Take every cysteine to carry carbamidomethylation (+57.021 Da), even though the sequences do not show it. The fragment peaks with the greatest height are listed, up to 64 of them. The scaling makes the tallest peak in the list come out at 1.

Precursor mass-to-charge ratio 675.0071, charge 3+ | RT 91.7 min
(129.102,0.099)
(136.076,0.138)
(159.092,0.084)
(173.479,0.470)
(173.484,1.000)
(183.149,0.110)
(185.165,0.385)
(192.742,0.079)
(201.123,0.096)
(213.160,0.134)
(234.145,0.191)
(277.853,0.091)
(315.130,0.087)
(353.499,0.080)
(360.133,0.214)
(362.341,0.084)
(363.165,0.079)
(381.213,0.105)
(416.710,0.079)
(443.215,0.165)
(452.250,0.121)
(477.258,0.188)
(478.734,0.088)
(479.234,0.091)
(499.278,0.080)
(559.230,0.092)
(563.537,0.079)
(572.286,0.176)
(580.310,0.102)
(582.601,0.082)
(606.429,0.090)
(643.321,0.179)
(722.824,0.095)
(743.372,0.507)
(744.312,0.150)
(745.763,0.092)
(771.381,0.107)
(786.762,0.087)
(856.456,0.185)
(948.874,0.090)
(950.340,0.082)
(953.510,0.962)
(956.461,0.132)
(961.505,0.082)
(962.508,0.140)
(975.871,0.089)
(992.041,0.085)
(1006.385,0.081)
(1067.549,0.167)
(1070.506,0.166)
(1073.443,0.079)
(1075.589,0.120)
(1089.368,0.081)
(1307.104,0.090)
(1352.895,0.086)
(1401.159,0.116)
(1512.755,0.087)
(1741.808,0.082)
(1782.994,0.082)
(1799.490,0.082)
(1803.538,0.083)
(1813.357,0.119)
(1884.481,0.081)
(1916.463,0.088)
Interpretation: LVCAQAQNANPLYQAFSK (99%)
Molecular formula: C89H139N25O27S | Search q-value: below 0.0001 | Protein: threonine synthase (CHLRE_10g451900v5, A8HZZ1) | Measured neutral mass: 2021.999 Da | Residues the ladder does not order: L1-V2, C3-Q5, N8-A9, S17-K18
Peak assignments:
- 953.510: y8
- 743.372: y6
- 185.165: a2
- 360.133: internal-CAQ
- 234.145: y2
- 477.258: y8++
- 856.456: y7
- 643.321: b6
- 572.286: b5
- 1067.549: y9
- 1070.506: b10
- 136.076: imm Y
- 213.160: b2
- 956.461: b9
- 452.250: y4
- 771.381: b7
- 381.213: y3
- 580.310: y5
- 129.102: y1-H2O
- 363.165: internal-YQA

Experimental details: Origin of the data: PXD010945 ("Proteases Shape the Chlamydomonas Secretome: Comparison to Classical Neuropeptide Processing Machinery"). Origin (species): Chlamydomonas reinhardtii. Sample conditions: material: soluble secretome of mating gametes; extract: SDS-PAGE gel slice, tryptic digest. The digesting enzyme was trypsin. Mass spectrometer Orbitrap Fusion, fragmentation HCD.